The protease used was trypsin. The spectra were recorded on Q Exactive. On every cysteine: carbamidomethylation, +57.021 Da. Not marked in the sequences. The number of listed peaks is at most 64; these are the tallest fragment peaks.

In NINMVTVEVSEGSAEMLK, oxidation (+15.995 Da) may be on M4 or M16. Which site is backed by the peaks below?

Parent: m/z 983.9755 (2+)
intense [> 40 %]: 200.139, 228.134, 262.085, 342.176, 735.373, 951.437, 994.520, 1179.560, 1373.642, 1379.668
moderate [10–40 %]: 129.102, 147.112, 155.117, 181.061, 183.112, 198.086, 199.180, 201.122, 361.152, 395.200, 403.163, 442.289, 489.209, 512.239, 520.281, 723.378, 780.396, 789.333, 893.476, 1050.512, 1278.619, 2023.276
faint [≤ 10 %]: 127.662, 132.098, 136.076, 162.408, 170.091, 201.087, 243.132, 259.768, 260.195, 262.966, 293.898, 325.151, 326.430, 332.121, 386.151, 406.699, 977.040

Supporting ion data: y(7) at 735.373, y(9) at 951.437 and y(13) at 1379.668. Fit: M4, not M16. Result: site M4, NINM(ox)VTVEVSEGSAEMLK.

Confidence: 0.99
Fragment matches: y(1)-H2O at 129.10 | y(1) at 147.11 | internal-VT-H2O at 183.11 | a(2) at 200.14 | internal-AE at 201.09 | internal-VT at 201.12 | b(2) at 228.13 | y(2) at 260.20 | internal-NM(ox) at 262.09 | b(3)-NH3 at 325.15 | b(3) at 342.18 | internal-NM(ox)V at 361.15 | b(4) at 489.21 | y(4) at 520.28 | y(7) at 735.37 | y(9) at 951.44 | y(10) at 1050.51 | y(11) at 1179.56 | y(12) at 1278.62 | y(13) at 1379.67